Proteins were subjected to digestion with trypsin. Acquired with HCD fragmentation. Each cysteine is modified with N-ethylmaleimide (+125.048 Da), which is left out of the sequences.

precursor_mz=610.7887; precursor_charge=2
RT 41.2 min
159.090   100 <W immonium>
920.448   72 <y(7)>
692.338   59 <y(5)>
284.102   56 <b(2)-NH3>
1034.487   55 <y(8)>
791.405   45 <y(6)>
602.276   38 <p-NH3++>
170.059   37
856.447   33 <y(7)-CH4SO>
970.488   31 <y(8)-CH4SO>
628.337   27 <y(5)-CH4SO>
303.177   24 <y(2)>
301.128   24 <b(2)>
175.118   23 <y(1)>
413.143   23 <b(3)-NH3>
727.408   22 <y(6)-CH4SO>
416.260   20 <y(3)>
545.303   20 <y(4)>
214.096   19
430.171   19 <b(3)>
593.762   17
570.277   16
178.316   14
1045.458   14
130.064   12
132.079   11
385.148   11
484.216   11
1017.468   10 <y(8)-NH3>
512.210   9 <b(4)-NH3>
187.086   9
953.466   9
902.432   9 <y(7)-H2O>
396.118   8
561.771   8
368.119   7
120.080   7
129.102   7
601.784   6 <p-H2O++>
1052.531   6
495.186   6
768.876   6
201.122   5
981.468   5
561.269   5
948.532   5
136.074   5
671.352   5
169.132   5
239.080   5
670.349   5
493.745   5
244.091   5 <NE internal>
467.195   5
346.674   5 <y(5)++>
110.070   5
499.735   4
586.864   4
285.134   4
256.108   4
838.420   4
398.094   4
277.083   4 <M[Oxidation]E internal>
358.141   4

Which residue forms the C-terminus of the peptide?
Residue: arginine (R).

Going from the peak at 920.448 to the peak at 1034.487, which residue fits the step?
Spacing 114.039 -> asparagine (N), residue mass 114.043.

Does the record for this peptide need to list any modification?
Yes, it is modified: oxidation on M5.

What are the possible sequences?
1. WNEVM[Oxidation]ELQR: 99%